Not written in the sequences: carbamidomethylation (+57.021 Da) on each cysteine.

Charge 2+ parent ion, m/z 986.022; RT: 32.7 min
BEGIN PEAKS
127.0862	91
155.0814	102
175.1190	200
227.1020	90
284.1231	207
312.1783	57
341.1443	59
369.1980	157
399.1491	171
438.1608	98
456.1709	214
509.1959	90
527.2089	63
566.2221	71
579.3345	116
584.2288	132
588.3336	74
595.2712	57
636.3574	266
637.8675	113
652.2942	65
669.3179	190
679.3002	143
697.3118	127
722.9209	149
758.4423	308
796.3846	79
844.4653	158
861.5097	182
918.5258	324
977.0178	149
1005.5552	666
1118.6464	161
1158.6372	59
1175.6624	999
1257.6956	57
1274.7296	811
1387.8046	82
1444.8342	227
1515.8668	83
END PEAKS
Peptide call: GPEGDAGIVGISGPKGPIGHR (99%)
Modified residues: none | Elemental formula: C85H139N27O27 | Precursor neutral mass: 1970.029 Da
Annotated peaks:
1175.6624 → y12
1274.7296 → y13
1005.5552 → y10
918.5258 → y9
758.4423 → y16^2
636.3574 → y6
1444.8342 → y15
456.1709 → b5
284.1231 → b3
175.1190 → y1
669.3179 → a8
861.5097 → y8
399.1491 → internal PEGD
1118.6464 → y11
844.4653 → y18^2
369.1980 → y3
977.0178 → precursor-H2O^2
722.9209 → y15^2
679.3002 → b8-H2O
584.2288 → b7
697.3118 → b8
579.3345 → y5
637.8675 → y13^2
155.0814 → b2
438.1608 → b5-H2O
127.0862 → a2
227.1020 → internal PE
509.1959 → b6-H2O
1515.8668 → y16
1387.8046 → y14
796.3846 → b9
588.3336 → y12^2
566.2221 → b7-H2O
527.2089 → b6
341.1443 → b4
1158.6372 → y12-NH3
312.1783 → y2
1257.6956 → y13-NH3

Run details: Experimental condition: run type: standard. Fragmentation was carried out by HCD. Material: synthetic peptides.